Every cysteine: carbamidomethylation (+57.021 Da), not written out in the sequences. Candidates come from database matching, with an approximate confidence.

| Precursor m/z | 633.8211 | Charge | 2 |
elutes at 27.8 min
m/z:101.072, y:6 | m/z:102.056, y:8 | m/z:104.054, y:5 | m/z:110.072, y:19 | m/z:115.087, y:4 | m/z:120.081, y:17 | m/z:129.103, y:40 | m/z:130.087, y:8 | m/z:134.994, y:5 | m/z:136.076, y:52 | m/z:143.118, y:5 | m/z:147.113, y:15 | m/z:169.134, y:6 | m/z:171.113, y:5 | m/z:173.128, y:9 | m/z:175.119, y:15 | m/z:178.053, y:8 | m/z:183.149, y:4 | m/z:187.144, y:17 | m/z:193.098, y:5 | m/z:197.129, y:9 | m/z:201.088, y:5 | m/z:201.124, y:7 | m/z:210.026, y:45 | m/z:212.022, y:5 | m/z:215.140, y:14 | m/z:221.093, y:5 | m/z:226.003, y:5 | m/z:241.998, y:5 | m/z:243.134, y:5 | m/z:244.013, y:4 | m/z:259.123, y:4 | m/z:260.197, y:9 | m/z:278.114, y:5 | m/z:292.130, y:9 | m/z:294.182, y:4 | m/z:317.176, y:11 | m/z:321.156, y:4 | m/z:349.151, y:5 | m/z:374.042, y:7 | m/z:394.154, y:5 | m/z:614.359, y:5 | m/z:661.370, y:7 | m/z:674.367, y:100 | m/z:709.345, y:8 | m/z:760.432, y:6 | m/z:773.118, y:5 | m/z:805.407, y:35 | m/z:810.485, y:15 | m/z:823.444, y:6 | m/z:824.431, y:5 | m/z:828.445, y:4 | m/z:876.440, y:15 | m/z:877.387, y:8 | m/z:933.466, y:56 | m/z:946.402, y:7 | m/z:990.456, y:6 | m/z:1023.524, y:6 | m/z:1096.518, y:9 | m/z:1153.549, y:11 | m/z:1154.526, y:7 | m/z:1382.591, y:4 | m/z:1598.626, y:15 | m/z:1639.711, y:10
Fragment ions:
immonium M 104.054
immonium Y 136.076
a2 143.118
b2 171.113
y1 175.119
int GYG 278.114
int YGA 292.130
int GYGA 349.151
y6 674.367
y7 805.407
y8 876.440
y9 933.466
y11 1153.549
Best hit: LGYGAMPIMGTR [0.50]; or IGYGAMPLMGTR [0.50]

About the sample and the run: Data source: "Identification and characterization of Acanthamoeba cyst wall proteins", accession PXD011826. Material from Acanthamoeba castellanii str. Neff was analysed. The sample: strain: Neff; material: purified mature cyst walls. Digested with trypsin.